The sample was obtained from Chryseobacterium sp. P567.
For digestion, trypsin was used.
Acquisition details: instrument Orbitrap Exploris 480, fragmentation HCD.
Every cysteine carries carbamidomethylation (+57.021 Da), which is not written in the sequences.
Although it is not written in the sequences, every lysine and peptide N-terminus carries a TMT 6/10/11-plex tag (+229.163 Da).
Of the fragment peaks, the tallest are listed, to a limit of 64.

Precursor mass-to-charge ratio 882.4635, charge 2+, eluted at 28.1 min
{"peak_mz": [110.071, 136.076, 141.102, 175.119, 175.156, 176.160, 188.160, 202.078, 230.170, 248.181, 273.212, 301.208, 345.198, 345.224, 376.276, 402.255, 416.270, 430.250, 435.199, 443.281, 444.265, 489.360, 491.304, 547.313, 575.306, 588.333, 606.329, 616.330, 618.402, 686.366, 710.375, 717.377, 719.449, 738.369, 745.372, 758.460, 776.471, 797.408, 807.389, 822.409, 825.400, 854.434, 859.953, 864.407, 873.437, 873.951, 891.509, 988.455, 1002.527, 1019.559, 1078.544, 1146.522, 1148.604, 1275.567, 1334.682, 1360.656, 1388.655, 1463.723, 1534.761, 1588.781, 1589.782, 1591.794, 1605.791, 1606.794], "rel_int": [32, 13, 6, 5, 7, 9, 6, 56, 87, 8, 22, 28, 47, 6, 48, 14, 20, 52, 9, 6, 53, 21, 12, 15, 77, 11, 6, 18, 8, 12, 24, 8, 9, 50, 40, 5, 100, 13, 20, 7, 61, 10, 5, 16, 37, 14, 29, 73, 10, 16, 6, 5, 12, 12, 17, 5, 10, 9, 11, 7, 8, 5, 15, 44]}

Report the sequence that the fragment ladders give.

Precursor neutral mass is 1762.912 Da (m/z 882.4635, charge state 2+).

With water plus a proton (19.018) as the starting point, the y ladder from the C-terminus reads:
y1 376.276: +357.258 = K(+229.16)
y2 489.360: +113.084 = L/I
y3 618.402: +129.042 = E
y4 719.449: +101.047 = T
y5 776.471: +57.022 = G
y7 1019.559: +243.088 = a gap that fits D + Q, or E + N, or G + W (order open)
y8 1148.604: +129.045 = E
y9 1334.682: +186.078 = W
y10 1463.723: +129.041 = E
How far from the last y ion to MH+? 300.20 = A with the terminal +229.16

b series, N-terminal end first, starting from the mass of a proton (1.007):
b1 301.208: +300.201 = A with the terminal +229.16
b2 430.250: +129.042 = E
b3 616.330: +186.080 = W
b4 745.372: +129.042 = E
b5 873.437: +128.065 = Q
b6 988.455: +115.018 = maybe D
b8 1146.522: +158.067 = a gap that fits A + S, or G + T (order open)
b9 1275.567: +129.045 = E
b10 1388.655: +113.088 = L/I
Spacing between the final b ion and MH+ minus water: 357.25 = K(+229.16)

Putting the steps together: AEWEQ[115.018 Da]GTELK. This is not a full sequence. L = Leu or Ile.

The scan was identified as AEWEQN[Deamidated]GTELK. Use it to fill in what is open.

115.018 = N[Deamidated] (calculated 115.027)
Its calculated mass is 1762.914 Da, and the precursor gives 1762.912.

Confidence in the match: 99%
Ions assigned:
y1 376.276
y2 489.360
y3 618.402
y4 719.449
y5 776.471
y7 1019.559
y8 1148.604
y9 1334.682
y10 1463.723
b1 301.208
b2 430.250
b3 616.330
b4 745.372
b5 873.437
b6 988.455
b8 1146.522
b9 1275.567
b10 1388.655
y5-H2O 758.460
y7-NH3 1002.527
a1 273.212
a2 402.255
a3 588.333
a4 717.377
a10 1360.656
precursor-NH3++ 873.951
tag ion 230.170